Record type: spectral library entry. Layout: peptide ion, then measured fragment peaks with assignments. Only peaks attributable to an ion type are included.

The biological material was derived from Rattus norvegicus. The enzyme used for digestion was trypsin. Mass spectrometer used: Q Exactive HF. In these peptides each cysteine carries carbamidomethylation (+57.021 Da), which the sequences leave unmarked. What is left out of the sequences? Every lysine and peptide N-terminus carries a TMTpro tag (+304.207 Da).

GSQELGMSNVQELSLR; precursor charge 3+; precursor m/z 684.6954
MZ 161.07 INT 2.9 int GM-CO
MZ 175.12 INT 12.4 y1
MZ 189.07 INT 2.3 int GM
MZ 202.08 INT 5.6 int SN
MZ 258.11 INT 3.8 int QE
MZ 288.20 INT 3.0 y2
MZ 301.15 INT 2.6 int SNV
MZ 305.21 INT 2.3 whole tag
MZ 362.24 INT 6.8 b1
MZ 375.23 INT 11.0 y3
MZ 431.26 INT 3.3 b2-H2O
MZ 449.27 INT 11.4 b2
MZ 488.32 INT 14.3 y4
MZ 549.33 INT 4.1 a3
MZ 559.32 INT 7.4 b3-H2O
MZ 577.33 INT 33.7 b3
MZ 617.36 INT 17.0 y5
MZ 678.37 INT 12.1 a4
MZ 689.34 INT 2.0 b4-NH3
MZ 706.37 INT 100.0 b4
MZ 727.41 INT 5.1 y6-H2O
MZ 728.39 INT 7.0 y6-NH3
MZ 745.42 INT 46.3 y6
MZ 791.46 INT 3.9 a5
MZ 819.45 INT 23.5 b5
MZ 844.49 INT 20.8 y7
MZ 848.48 INT 3.5 a6
MZ 858.46 INT 3.0 b6-H2O
MZ 859.45 INT 3.3 b6-NH3
MZ 876.47 INT 63.5 b6
MZ 941.50 INT 3.9 y8-NH3
MZ 958.53 INT 21.6 y8
MZ 1007.51 INT 6.3 b7
MZ 1028.54 INT 7.9 y9-NH3
MZ 1045.56 INT 38.9 y9
MZ 1076.54 INT 3.0 b8-H2O
MZ 1094.55 INT 1.9 b8
MZ 1159.58 INT 3.4 y10-NH3
MZ 1176.60 INT 10.6 y10
MZ 1208.58 INT 3.9 b9
MZ 1216.60 INT 11.1 y11-NH3
MZ 1233.63 INT 37.9 y11
MZ 1307.66 INT 4.4 b10
MZ 1346.71 INT 4.7 y12
Assignment confidence: near certain

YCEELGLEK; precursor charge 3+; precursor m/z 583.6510
MZ 305.21 INT 22.8 whole tag
MZ 440.28 INT 4.0 a1
MZ 451.32 INT 71.3 y1
MZ 468.28 INT 23.8 b1
MZ 562.35 INT 17.7 y2-H2O
MZ 580.36 INT 67.1 y2
MZ 628.31 INT 28.7 b2
MZ 693.45 INT 12.8 y3
MZ 729.36 INT 4.9 a3
MZ 750.47 INT 41.2 y4
MZ 757.35 INT 46.2 b3
MZ 858.40 INT 13.3 a4
MZ 863.55 INT 5.3 y5
MZ 868.38 INT 6.0 b4-H2O
MZ 886.39 INT 100.0 b4
MZ 971.48 INT 3.3 a5
MZ 999.48 INT 14.9 b5
MZ 1038.49 INT 3.0 b6-H2O
MZ 1056.50 INT 46.6 b6
Assignment confidence: near certain